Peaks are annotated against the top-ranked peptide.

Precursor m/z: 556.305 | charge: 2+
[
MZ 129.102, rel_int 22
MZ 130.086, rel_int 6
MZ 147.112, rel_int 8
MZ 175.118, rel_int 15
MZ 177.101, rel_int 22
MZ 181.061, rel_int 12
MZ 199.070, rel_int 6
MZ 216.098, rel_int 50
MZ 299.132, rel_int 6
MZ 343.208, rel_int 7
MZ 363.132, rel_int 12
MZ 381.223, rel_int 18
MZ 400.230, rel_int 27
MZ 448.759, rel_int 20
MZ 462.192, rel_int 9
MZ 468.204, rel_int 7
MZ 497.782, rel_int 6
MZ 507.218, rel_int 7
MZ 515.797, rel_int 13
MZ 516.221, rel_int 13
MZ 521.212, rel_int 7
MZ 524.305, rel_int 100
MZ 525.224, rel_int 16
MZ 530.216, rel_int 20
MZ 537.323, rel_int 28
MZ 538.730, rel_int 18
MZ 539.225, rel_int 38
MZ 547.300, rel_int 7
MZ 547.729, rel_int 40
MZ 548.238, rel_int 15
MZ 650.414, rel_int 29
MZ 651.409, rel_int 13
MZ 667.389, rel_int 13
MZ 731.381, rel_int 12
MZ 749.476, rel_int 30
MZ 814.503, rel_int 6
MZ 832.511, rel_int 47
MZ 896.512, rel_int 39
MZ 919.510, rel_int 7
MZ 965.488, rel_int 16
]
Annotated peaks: y1 +K at 147.112; y3 +PH at 381.223; y4 +R at 537.323; y5 +I at 650.414; y6 +V at 749.476; y7 +M(ox) at 896.512; y7++ at 448.759; b2 +SQ at 216.098; b3 +M(ox) at 363.132; b6 +VIR at 731.381; b8 +PH at 965.488; y1-H2O at 129.102; y1-NH3 at 130.086; y7-CH4SO at 832.511; b2-NH3 at 199.070; b3-CH4SO at 299.132; b6-CH4SO at 667.389; parent-CH4SO++ at 524.305; parent-H2O++ at 547.300
Call: SQM(ox)VIRPHK (99%)
PTMs: oxidation on M3
Explained intensity: 60%
Order not fixed by the main ion series: S1-Q2, P7-H8

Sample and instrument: The specimen is from Homo sapiens. Frag. method: HCD.